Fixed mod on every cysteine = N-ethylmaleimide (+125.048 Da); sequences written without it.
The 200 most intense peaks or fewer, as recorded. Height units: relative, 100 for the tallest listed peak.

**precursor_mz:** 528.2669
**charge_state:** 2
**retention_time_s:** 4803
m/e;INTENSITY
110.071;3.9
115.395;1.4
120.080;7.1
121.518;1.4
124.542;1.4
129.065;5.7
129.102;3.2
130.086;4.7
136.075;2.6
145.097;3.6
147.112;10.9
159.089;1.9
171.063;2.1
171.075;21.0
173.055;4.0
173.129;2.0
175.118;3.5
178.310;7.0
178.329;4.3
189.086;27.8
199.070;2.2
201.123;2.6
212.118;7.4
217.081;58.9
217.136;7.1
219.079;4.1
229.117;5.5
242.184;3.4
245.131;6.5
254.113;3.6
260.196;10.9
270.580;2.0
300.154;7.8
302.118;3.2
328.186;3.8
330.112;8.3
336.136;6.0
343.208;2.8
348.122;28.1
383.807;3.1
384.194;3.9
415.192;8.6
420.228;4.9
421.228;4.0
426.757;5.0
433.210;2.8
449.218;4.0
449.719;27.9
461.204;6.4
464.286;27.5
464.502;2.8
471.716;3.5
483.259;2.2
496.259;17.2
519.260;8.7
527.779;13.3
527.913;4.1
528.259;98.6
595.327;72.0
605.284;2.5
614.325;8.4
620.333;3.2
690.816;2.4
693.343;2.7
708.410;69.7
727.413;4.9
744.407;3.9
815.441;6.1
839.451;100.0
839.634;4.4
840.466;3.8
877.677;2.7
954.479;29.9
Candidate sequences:
  TDMLMGFLK [high, 99%]
Modifications: none; Formula: C47H78N10O13S2; Calculated mass: 1054.5191 Da; Precursor mass error: +0.1 ppm; Cleavages seen: 7 of 8; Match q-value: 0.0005; Measured neutral mass: 1054.519 Da; Order not fixed by the main ion series: G6-F7
Ion assignments:
y(7)	839.451
y(5)	595.327
y(6)	708.410
b(2)	217.081
y(8)	954.479
b(3)	348.122
a(2)	189.086
y(4)	464.286
y(1)	147.112
y(2)	260.196
precursor-H2O^2+	519.260
b(3)-H2O	330.112
immonium F	120.080
ML-CO internal	217.136
ML internal	245.131
b(4)	461.204
MGF internal	336.136
y(7)^2+	420.228
y(1)-NH3	130.086
LMGF internal	449.218
y(2)-H2O	242.184
y(1)-H2O	129.102
a(4)	433.210
b(2)-H2O	199.070

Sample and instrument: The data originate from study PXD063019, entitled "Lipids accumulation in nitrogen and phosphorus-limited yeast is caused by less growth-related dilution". The study covers Yarrowia lipolytica and Rhodotorula toruloides. The sample: strain: IFO0880; material: cells; method: label-free data-dependent acquisition, Orbitrap Fusion Lumos. Digestion was done with trypsin. Fragmentation was done with HCD.